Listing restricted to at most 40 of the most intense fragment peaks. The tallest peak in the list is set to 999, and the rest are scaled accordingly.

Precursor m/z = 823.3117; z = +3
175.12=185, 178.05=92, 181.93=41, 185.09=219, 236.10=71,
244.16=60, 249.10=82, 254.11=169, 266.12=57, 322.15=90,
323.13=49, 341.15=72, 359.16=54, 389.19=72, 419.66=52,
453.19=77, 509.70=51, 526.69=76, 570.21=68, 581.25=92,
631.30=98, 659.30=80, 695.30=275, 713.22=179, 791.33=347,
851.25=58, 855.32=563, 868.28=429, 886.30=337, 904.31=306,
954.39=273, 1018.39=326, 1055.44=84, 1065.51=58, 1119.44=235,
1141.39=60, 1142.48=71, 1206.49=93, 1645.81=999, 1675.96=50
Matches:
1. QHM[+15.9949]DSDSSPSSSSTYC[+57.0215]NQMM[+15.9949]R	90%
2. QHM[+15.9949]DSDSSPSSSSTYC[+57.0215]NQM[+15.9949]MR	10%
Too few site-determining ions to place the modification firmly.
Modified residues: oxidation on M3, carbamidomethylation on C16 and oxidation on M20 | Formula: C93H146N30O41S4 | Calculated mass: 2466.9145 Da | Precursor error: -0.5 ppm | Share of listed intensity explained: 62% | Backbone bonds with an ion: 11 of 20 | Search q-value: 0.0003 | Protein: Ribonuclease pancreatic (RNASE1, P07998) | Protein positions: 39-59 | Precursor neutral mass: 2466.913 Da | Order taken from the database: Q1-H2, M3-S8, P9-S12
Fragment annotation (top candidate):
- 175.12: y1
- 185.09: SP internal
- 249.10: b2-NH3
- 266.12: b2
- 322.15: y2
- 359.16: SSPS internal
- 389.19: y3-CH4SO
- 419.66: y6-NH3^2
- 453.19: y3
- 509.70: y7^2
- 581.25: y4
- 631.30: y5-CH4SO
- 695.30: y5
- 713.22: b6-NH3
- 791.33: y6-CH4SO
- 855.32: y6
- 886.30: b8-H2O
- 904.31: b8
- 954.39: y7-CH4SO
- 1018.39: y7
- 1055.44: y8-CH4SO
- 1119.44: y8
- 1206.49: y9

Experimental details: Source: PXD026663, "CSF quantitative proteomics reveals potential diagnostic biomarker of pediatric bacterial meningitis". Taxonomy: Homo sapiens. Recorded for this sample: material: cerebrospinal fluid. Proteins were subjected to digestion with trypsin. Which instrument? Q Exactive. The software merged each recognised isotope cluster into one peak at charge 1.